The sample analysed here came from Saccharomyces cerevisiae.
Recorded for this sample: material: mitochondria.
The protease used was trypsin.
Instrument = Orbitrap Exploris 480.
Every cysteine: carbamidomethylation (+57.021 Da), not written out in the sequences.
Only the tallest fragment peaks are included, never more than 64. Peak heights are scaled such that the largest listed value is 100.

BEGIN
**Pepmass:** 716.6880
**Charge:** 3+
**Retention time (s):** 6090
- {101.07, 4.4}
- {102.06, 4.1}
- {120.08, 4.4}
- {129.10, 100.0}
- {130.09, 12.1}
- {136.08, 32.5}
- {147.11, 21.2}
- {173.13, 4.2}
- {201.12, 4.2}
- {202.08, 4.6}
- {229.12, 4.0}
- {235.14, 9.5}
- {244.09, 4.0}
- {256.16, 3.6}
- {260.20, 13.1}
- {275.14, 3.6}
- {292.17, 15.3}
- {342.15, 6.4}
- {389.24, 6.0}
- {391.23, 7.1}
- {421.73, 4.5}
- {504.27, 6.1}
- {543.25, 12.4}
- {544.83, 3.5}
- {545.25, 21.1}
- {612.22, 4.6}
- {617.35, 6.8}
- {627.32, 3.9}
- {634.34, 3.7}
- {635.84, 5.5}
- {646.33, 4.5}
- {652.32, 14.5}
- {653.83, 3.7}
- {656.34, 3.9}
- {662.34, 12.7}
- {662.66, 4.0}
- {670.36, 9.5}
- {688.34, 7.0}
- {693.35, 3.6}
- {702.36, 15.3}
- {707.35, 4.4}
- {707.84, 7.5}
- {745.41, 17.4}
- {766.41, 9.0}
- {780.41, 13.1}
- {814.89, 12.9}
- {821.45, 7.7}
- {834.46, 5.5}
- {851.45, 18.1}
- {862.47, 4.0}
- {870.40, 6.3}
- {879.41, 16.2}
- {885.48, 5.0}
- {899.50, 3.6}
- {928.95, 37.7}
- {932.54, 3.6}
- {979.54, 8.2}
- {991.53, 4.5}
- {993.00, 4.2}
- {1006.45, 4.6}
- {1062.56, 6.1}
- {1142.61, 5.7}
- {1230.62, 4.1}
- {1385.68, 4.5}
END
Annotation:
m/z 147.11: y1
m/z 260.20: y2
m/z 389.24: y3
m/z 504.27: y4
m/z 617.35: y5
m/z 780.41: y6
m/z 851.45: y7
m/z 979.54: y8
m/z 1142.61: y9
m/z 635.84: y10(2+)
m/z 1385.68: y11
m/z 693.35: y11(2+)
m/z 814.89: y13(2+)
m/z 879.41: y14(2+)
m/z 928.95: y15(2+)
m/z 993.00: y16(2+)
m/z 662.34: y16(3+)
m/z 292.17: b2
m/z 391.23: b3
m/z 1006.45: b8
m/z 129.10: y1-H2O
m/z 130.09: y1-NH3
m/z 627.32: y10-NH3(2+)
m/z 870.40: y14-H2O(2+)
m/z 275.14: b2-NH3
m/z 201.12: internal VE-CO
m/z 229.12: internal VE
m/z 244.09: internal EN
m/z 101.07: Q immonium
m/z 102.06: E immonium
m/z 136.08: Y immonium
Best candidate: YKVENEDQYKAYLDELK
Estimated probability: 0.99
Modified residues: none; Theoretical neutral mass: 2147.0423 Da; Matched intensity: 64%; Cleavages seen: 15 of 16; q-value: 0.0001; From protein: Cytochrome c oxidase subunit 6, mitochondrial (COX6, P00427); Location: 113-129; Residues whose order the peaks leave open: N5-E6